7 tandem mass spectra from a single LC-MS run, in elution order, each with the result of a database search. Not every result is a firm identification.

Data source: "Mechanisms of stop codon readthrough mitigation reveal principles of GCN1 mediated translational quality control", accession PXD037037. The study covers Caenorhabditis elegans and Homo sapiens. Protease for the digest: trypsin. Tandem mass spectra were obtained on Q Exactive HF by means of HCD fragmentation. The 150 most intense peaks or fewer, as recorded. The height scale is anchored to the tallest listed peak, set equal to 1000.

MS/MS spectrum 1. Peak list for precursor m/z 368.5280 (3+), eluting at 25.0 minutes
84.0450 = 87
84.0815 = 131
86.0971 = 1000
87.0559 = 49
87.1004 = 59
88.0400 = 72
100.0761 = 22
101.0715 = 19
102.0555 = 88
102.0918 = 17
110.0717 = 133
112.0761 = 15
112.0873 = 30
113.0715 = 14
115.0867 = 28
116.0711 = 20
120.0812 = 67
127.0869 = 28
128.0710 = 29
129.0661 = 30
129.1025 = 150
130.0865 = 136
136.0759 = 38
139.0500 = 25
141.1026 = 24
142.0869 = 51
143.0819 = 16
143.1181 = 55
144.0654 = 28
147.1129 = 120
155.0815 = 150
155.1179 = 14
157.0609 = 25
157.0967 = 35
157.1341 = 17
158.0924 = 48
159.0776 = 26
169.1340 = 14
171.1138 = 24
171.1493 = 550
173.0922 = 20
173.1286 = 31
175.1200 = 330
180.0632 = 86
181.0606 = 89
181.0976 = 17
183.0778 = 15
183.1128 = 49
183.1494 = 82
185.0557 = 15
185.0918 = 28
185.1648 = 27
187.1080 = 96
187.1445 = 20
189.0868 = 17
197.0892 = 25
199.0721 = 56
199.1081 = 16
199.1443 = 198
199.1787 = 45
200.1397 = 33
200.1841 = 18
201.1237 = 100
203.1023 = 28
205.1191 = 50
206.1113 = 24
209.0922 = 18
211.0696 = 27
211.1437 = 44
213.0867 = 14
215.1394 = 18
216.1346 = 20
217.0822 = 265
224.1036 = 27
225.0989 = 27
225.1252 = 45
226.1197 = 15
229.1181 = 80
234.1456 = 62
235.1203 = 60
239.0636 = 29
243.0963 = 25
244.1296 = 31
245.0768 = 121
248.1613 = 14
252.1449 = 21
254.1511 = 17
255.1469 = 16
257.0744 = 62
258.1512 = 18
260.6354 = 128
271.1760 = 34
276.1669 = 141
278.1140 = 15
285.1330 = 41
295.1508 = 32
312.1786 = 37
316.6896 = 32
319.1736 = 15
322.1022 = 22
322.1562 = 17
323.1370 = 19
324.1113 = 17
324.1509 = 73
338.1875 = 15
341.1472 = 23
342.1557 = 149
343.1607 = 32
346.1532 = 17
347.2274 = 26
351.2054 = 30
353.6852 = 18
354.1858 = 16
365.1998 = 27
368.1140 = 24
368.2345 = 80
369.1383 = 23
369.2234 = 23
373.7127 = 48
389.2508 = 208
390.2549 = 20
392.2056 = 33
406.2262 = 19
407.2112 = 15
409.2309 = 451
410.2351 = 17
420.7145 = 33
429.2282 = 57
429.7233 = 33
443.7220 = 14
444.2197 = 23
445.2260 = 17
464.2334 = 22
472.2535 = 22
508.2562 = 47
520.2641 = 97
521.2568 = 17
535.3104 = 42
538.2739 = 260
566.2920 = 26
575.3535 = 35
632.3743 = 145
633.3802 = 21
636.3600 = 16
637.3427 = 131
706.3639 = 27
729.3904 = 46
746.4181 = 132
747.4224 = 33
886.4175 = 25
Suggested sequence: IDENGK[Carboxymethyl]ITR (prob. 75%)
Fragment assignments: immonium E-H2O at 84.05, immonium L/I at 86.10, immonium N at 87.06, immonium L/I 13C at 87.10, immonium D at 88.04, immonium E at 102.06, immonium R-NH3 at 112.09, y1-NH3 at 158.09, y1 at 175.12, a2 at 201.12, b2 at 229.12, y2 at 276.17, y5²⁺ at 316.69, y6-NH3²⁺ at 365.20, y6²⁺ at 373.71, y3 at 389.25, y3 13C at 390.25, y7-H2O²⁺ at 429.23, y7-NH3²⁺ at 429.72, y4 at 575.35, y5 at 632.37, y5 13C at 633.38, y6-NH3 at 729.39, y6 at 746.42, y6 13C at 747.42

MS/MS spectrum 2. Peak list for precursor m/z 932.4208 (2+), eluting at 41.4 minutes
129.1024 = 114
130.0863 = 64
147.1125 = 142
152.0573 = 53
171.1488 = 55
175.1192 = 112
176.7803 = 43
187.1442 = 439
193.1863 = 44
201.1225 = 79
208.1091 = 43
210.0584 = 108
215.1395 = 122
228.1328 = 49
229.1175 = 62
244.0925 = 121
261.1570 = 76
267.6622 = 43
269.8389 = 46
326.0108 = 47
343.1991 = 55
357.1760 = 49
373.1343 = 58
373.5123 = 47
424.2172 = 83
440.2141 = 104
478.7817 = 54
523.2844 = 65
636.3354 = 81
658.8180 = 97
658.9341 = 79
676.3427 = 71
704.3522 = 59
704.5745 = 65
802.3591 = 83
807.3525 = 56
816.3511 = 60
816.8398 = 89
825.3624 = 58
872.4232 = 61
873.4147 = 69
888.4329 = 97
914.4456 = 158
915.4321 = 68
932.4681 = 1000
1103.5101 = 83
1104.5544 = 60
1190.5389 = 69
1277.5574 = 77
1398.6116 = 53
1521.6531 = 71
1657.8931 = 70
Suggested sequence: TIQDESSTNPDH[Oxidation]VGGYK (prob. 70%)
Fragment assignments: y1-H2O at 129.10, y1-NH3 at 130.09, y1 at 147.11, a2 at 187.14, b2 at 215.14, internal-QD at 244.09, b3 at 343.20, internal-IQD at 357.18, internal-QDE at 373.13, y4 at 424.22, b4-H2O at 440.21, y5 at 523.28, y6 at 676.34, y15-H2O²⁺ at 816.35, y15-NH3²⁺ at 816.84, y15²⁺ at 825.36, y8 at 888.43, y10 at 1103.51, y11 at 1190.54, y12 at 1277.56, y14 at 1521.65

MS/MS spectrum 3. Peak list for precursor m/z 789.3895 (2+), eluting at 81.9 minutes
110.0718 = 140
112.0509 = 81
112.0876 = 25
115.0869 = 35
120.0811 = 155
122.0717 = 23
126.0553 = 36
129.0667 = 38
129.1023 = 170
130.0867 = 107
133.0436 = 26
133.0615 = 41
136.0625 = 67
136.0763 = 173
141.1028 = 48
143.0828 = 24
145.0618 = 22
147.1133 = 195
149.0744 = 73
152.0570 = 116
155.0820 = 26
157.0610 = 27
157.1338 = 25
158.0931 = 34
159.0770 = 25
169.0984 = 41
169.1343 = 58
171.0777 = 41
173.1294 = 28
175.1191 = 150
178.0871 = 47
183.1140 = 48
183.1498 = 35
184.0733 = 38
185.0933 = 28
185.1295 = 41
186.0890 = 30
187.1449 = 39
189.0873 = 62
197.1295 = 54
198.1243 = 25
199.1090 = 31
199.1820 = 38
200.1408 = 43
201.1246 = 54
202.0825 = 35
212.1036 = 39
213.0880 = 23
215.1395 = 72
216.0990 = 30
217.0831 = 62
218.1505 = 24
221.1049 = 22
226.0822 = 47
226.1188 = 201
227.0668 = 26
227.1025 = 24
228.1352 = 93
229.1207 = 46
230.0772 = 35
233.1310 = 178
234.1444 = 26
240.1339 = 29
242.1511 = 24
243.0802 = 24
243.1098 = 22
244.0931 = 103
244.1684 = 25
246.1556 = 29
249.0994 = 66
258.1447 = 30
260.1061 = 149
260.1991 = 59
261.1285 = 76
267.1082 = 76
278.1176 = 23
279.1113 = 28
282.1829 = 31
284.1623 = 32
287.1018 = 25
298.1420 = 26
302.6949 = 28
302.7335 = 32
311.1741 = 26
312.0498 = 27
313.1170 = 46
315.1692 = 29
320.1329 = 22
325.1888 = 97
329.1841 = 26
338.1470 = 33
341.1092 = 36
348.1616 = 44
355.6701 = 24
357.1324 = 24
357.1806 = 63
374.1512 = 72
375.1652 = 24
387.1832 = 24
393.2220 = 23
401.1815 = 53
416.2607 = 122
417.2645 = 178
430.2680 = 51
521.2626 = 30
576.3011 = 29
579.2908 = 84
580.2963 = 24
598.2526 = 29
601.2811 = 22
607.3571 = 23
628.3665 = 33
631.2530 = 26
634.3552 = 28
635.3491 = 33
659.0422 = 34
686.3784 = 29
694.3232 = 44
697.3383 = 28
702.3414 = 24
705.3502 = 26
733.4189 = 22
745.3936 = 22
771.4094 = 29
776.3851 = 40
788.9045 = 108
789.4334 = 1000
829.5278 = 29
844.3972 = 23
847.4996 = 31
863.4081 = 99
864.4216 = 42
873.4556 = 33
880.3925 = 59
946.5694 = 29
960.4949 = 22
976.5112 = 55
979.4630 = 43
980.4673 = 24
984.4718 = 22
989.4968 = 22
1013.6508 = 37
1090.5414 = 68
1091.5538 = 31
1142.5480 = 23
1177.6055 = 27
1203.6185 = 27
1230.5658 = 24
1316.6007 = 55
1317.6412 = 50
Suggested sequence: MQNLNLSAENSDLK with an M+1 precursor (prob. 99%)
Intensity explained: 15%; Protein: Transmembrane protein (CELE_F22E5.9, O16705); Protein positions: 76-89; Protein's organism: Caenorhabditis elegans
Fragment assignments: y1-H2O at 129.10, y1-NH3 at 130.09, y1 at 147.11, b2-NH3 at 243.08, b2 at 260.11, y2 at 260.20, b3 at 374.15, y5 at 576.30, b5 at 601.28, b6-NH3 at 697.34, y6 at 705.35, y7 at 776.39, y8 at 863.41, y9 at 976.51, y10 at 1090.54, y10 13C at 1091.55, y11 at 1203.62, y12 at 1317.64

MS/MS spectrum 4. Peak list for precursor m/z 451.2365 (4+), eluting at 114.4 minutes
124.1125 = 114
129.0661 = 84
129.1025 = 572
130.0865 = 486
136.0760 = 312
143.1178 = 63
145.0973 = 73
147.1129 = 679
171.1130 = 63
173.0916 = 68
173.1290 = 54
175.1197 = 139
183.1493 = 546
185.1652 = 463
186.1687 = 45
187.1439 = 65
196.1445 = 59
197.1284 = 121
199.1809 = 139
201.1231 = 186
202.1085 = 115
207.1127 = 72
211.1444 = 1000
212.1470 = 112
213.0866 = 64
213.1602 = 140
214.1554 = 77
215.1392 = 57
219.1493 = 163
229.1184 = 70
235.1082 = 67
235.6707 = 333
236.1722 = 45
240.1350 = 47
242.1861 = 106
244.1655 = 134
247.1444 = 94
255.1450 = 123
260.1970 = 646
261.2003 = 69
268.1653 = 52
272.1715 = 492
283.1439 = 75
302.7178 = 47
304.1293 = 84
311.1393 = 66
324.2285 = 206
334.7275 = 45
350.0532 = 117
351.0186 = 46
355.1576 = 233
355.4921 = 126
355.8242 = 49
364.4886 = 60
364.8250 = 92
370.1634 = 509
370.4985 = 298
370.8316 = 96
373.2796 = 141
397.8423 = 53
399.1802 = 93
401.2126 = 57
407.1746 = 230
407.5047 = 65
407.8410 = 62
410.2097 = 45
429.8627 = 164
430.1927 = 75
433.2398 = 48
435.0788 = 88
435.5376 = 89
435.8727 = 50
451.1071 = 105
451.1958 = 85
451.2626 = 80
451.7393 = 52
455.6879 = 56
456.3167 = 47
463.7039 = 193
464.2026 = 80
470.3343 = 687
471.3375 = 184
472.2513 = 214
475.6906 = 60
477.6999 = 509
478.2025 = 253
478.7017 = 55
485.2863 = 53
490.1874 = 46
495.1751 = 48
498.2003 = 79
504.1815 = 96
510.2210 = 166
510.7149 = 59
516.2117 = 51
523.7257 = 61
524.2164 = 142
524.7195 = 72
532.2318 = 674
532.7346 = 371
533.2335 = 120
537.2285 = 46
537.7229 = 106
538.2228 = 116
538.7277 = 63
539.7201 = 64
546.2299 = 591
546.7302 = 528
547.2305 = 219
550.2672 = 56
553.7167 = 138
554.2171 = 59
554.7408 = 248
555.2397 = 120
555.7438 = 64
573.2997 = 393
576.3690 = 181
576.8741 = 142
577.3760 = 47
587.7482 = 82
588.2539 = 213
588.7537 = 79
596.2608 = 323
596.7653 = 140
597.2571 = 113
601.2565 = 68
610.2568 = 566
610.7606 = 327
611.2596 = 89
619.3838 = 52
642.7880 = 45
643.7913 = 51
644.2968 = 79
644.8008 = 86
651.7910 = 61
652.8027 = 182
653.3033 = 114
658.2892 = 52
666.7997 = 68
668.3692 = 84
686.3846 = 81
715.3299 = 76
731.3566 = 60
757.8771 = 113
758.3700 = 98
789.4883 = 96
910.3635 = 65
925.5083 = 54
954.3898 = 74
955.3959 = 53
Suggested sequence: LVETLC[Carbamidomethyl]AEHQIPLIK + a calcium ion in place of two protons (+37.947 Da) (site open) (prob. 90%)
Protein: Small ribosomal subunit protein eS12 (rps-12, P49196); Protein positions: 72-86; Protein's organism: Caenorhabditis elegans
Fragment assignments: y1-H2O at 129.10, y1-NH3 at 130.09, y1 at 147.11, a2 at 185.17, a2 13C at 186.17, y3²⁺ at 187.14, b2 at 213.16, y4²⁺ at 235.67, y4²⁺ 13C at 236.17, y2-H2O at 242.19, y2 at 260.20, y2 13C at 261.20, internal-IPL at 324.23, y3 at 373.28, y4 at 470.33, y4 13C at 471.34, b9-H2O²⁺ at 537.23, b9²⁺ at 546.23, b9²⁺ 13C at 546.73, b9²⁺ 13C2 at 547.23, b10-H2O²⁺ at 601.26, b10²⁺ at 610.26, b10²⁺ 13C at 610.76, b10²⁺ 13C2 at 611.26, b11-NH3²⁺ at 658.29, b11²⁺ at 666.80, b12²⁺ at 715.33, b8 at 954.39, b8 13C at 955.40

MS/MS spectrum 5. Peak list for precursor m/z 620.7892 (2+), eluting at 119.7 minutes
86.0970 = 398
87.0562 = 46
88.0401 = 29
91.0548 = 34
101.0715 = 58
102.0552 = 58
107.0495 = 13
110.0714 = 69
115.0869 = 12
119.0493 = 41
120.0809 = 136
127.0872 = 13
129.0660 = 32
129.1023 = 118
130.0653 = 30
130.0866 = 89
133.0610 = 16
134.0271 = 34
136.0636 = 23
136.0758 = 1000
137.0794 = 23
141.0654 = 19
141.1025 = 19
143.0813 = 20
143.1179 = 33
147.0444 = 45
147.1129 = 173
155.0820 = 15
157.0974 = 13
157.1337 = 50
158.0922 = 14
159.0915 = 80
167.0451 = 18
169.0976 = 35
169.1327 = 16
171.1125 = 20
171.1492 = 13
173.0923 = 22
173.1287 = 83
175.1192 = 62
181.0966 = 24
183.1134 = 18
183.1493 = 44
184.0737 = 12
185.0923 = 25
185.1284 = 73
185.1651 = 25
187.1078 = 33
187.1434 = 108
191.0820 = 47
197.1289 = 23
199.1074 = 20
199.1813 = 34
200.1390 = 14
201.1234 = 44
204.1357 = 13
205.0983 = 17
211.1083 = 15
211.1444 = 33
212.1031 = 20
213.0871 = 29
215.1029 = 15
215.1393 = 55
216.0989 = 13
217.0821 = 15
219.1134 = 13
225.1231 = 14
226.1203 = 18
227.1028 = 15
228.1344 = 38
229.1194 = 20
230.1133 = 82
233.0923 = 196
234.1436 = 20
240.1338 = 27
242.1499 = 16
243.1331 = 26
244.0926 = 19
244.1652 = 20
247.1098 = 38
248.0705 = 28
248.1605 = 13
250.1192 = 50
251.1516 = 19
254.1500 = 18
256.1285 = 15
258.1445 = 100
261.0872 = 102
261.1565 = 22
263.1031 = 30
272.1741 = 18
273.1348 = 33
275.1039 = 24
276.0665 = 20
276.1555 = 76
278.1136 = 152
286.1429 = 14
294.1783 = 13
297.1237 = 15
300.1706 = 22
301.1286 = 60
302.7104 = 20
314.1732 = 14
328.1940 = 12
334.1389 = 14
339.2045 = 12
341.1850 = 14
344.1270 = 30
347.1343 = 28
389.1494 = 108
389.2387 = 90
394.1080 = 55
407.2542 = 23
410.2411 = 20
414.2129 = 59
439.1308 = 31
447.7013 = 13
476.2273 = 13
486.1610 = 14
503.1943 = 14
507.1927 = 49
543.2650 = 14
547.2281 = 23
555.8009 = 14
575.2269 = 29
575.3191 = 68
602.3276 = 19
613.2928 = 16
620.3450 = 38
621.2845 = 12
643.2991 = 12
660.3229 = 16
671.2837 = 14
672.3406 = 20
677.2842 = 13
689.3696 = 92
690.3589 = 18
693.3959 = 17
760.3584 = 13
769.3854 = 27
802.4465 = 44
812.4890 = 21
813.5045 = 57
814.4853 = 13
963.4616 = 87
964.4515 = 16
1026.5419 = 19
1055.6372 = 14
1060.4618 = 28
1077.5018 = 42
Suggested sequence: YNC[Carbamidomethyl]LN[Deamidated]WLEK (prob. 65%) or YN[Deamidated]C[Carbamidomethyl]LNWLEK (prob. 25%)
Too few site-determining ions to place the modification firmly.
Fragment assignments under the best match: immonium L/I at 86.10, immonium N at 87.06, immonium E at 102.06, y1-H2O at 129.10, y1-NH3 at 130.09, immonium Y at 136.08, immonium Y 13C at 137.08, y1 at 147.11, immonium W at 159.09, internal-LN[Deamidated]-CO at 201.12, internal-LE-CO at 215.14, internal-LE-H2O at 225.12, internal-LN[Deamidated] at 229.12, internal-LE at 243.13, a2 at 250.12, y2-H2O at 258.14, b2-NH3 at 261.09, internal-WL-CO at 272.17, y2 at 276.16, b2 at 278.11, internal-WL at 300.17, internal-C[Carbamidomethyl]LN[Deamidated] at 389.15, y3 at 389.24, internal-NC[Carbamidomethyl]LN[Deamidated] at 503.19, internal-C[Carbamidomethyl]LN[Deamidated]W at 575.23, y4 at 575.32, y5-H2O at 672.34, y7 at 963.46, y8 at 1077.50

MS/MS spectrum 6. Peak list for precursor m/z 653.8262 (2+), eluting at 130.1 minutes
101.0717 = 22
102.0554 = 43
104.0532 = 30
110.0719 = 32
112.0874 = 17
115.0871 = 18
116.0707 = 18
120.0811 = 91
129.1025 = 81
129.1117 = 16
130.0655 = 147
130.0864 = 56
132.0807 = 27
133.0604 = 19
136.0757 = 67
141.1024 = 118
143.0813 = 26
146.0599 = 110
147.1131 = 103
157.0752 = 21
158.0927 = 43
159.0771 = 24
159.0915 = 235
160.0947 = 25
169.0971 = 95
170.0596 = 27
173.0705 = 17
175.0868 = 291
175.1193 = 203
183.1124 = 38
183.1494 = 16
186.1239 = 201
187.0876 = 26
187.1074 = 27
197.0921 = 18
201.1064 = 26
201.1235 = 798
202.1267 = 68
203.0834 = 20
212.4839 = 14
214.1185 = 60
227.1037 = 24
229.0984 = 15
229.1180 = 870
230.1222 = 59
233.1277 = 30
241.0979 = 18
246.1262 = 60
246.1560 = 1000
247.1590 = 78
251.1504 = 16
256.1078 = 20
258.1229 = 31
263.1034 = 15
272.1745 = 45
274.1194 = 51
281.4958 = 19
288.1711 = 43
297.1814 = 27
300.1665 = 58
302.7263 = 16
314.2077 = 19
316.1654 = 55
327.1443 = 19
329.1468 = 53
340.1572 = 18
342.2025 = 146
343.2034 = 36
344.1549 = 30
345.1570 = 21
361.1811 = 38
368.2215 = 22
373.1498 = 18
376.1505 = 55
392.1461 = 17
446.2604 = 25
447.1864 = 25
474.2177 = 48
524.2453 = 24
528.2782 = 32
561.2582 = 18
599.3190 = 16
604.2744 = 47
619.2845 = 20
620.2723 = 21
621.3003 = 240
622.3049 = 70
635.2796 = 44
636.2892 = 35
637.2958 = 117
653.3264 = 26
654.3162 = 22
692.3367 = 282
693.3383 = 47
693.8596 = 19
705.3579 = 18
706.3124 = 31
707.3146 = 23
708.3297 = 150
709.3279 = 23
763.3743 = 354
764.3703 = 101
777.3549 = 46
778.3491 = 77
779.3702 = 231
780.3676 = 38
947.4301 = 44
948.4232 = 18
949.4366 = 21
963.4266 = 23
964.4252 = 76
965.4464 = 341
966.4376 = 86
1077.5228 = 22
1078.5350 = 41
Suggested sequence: DLLWAAP[Oxidation]YDAR (prob. 55%) or DLLW[Oxidation]AAPYDAR (prob. 15%)
Too few site-determining ions to place the modification firmly.
Fragment assignments under the best match: immonium R-NH3 at 112.09, internal-AA-CO at 115.09, immonium R at 129.11, immonium Y at 136.08, internal-AA at 143.08, y1-NH3 at 158.09, immonium W at 159.09, immonium W 13C at 160.09, y1 at 175.12, a2 at 201.12, a2 13C at 202.13, b2 at 229.12, b2 13C at 230.12, y2 at 246.16, y2 13C at 247.16, internal-WA at 258.12, a3 at 314.21, b3 at 342.20, b3 13C at 343.20, y3-NH3 at 344.15, y3 at 361.18, internal-P[Oxidation]YD at 392.15, y8-H2O²⁺ at 474.22, y4 at 524.25, b4 at 528.28, b5 at 599.32, y5-H2O at 619.28, y5-NH3 at 620.27, y5 at 637.30, y6 at 708.33, y6 13C at 709.33, y7 at 779.37, y7 13C at 780.37, y8-H2O at 947.43, y8 at 965.45, y9 at 1078.54

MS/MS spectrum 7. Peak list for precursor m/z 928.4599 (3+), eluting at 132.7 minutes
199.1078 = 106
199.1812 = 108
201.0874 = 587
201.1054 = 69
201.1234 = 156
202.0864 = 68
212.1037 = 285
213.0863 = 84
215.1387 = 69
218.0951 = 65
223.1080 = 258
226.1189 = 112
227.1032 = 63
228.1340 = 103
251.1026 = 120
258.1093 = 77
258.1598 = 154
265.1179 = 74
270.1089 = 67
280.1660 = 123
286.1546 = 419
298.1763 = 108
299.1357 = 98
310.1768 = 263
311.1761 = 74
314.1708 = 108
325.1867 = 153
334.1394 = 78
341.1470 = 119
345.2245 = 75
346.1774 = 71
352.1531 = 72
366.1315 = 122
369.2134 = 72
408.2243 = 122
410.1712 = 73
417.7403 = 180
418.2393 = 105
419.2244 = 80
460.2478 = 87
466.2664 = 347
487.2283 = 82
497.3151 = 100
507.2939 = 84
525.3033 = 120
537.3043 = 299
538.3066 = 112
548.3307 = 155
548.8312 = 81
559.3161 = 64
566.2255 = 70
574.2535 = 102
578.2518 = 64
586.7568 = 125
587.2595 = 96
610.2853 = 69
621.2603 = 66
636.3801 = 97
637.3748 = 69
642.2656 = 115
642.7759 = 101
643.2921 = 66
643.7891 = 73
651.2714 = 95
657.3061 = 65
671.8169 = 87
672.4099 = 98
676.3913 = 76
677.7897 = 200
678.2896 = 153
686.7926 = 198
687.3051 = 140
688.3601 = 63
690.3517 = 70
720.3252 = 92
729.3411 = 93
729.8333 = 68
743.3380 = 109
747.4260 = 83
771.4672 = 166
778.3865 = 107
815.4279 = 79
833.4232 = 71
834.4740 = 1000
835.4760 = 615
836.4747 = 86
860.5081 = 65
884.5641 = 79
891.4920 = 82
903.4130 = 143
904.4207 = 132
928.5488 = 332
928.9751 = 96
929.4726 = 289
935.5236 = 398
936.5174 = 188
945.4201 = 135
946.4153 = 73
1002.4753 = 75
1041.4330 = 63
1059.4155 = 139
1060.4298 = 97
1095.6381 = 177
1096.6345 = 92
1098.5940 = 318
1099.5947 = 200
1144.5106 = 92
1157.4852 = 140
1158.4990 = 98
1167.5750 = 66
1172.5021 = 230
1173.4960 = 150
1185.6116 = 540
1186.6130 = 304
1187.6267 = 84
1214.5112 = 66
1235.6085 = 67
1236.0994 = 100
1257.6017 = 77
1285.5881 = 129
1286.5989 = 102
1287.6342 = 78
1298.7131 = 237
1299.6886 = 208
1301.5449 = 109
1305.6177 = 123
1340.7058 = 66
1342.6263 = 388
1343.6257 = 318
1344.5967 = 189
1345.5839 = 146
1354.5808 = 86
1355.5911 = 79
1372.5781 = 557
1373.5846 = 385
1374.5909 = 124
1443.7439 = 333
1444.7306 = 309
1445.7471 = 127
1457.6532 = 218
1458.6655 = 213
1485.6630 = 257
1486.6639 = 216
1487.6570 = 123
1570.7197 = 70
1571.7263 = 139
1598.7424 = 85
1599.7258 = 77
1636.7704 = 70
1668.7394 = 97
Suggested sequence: AEIGC[Carbamidomethyl]Q[Deamidated]ERPDGSAILSYTPTVAGVYK (prob. 95%)
Intensity explained: 49%; Protein: Calponin-homology (CH) domain-containing protein (fln-1, U4PBJ9); Protein positions: 590-615; Protein's organism: Caenorhabditis elegans
Fragment assignments: internal-TP at 199.11, b2 at 201.09, internal-LS at 201.12, internal-PD at 213.09, internal-SY-CO at 223.11, internal-VAG at 228.13, internal-SY at 251.10, internal-YT at 265.12, internal-PDG at 270.11, internal-PTV-H2O at 280.17, internal-PTV at 298.18, y2 at 310.18, b3 at 314.17, internal-SYT-H2O at 334.14, internal-SYT at 352.15, y7²⁺ at 369.21, y8²⁺ at 417.74, y8²⁺ 13C at 418.24, y4 at 466.27, internal-PTVAGV at 525.30, y5 at 537.30, y5 13C at 538.31, y6 at 636.38, b6-H2O at 642.27, b12²⁺ at 651.27, b13-H2O²⁺ at 677.79, b13-H2O²⁺ 13C at 678.29, b13²⁺ at 686.79, b14²⁺ at 743.34, y8 at 834.47, y8 13C at 835.48, y8 13C2 at 836.47, y9 at 935.52, b8 at 945.42, b8 13C at 946.42, y10 at 1098.59, y10 13C at 1099.59, b10 at 1157.49, y11 at 1185.61, y11 13C at 1186.61, y11 13C2 at 1187.63, b11 at 1214.51, y23²⁺ at 1235.61, y23²⁺ 13C at 1236.10, y12 at 1298.71, b12 at 1301.54, b13-H2O at 1354.58, b13-H2O 13C at 1355.59, b13 at 1372.58, b13 13C at 1373.58, b13 13C2 at 1374.59, b14 at 1485.66, b14 13C at 1486.66, b14 13C2 at 1487.66, b15 at 1598.74, b16-NH3 at 1668.74